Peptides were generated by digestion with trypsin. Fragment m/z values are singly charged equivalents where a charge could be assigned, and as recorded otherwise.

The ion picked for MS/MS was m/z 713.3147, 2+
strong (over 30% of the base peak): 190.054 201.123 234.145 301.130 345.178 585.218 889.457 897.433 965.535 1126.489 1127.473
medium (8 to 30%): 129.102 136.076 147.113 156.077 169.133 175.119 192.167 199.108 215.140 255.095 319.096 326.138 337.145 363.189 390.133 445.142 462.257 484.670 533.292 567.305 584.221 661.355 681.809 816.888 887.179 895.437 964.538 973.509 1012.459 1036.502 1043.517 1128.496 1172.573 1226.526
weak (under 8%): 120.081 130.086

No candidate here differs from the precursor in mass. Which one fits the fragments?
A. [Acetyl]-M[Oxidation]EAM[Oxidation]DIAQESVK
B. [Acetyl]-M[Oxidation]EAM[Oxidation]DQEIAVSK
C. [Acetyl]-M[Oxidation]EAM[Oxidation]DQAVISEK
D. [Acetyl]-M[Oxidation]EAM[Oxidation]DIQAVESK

D, sequence [Acetyl]-M[Oxidation]EAM[Oxidation]DIQAVESK. Ion types: b and y; matched: 8 for A, 7 for B, 7 for C and 11 for D.

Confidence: 0.99
Annotated peaks: y1 = 147.113; y2 = 234.145; y3 = 363.189; y4 = 462.257; y5 = 533.292; y6 = 661.355; y8 = 889.457; y9 = 1036.502; b1 = 190.054; b2 = 319.096; b3 = 390.133; y1-H2O = 129.102; y1-NH3 = 130.086; y3-H2O = 345.178; b3-CH4SO = 326.138; b10-CH4SO = 1128.496